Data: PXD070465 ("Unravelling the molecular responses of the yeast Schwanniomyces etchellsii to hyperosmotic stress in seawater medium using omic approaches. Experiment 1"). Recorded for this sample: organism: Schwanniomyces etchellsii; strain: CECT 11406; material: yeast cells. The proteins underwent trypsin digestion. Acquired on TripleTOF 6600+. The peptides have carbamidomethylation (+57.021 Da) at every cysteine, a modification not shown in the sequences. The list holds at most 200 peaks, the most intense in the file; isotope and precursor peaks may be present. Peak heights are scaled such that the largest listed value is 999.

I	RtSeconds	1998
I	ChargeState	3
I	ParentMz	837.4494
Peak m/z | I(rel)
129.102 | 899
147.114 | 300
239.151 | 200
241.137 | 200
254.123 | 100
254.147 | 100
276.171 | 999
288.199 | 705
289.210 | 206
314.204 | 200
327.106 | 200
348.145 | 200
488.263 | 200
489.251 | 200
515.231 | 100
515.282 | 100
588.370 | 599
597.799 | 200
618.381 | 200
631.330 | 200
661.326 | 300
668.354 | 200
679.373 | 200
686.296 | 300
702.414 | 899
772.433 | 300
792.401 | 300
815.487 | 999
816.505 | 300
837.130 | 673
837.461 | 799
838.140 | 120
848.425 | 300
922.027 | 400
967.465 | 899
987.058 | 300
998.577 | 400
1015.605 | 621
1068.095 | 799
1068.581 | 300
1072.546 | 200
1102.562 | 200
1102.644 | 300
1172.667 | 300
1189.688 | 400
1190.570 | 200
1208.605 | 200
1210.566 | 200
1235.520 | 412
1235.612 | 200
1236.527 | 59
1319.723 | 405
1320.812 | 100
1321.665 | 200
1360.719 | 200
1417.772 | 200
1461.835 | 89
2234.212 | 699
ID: LHEVSIQCPSGLSSSLINSLLQK, 0.90
Mods: only the fixed ones
Calculated mass: 2509.3210 Da
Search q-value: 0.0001
What each peak is:
mz,ion
129.10,y1-H2O
147.11,y1
588.37,y5
661.33,b12^2+
679.37,b6
702.41,y6
772.43,y15^2+
815.49,y7
848.43,b16^2+
967.47,b8
998.58,y9-NH3
1015.61,y9
1102.64,y10
1172.67,y11-NH3
1189.69,y11
1190.57,b11-H2O
1321.67,b12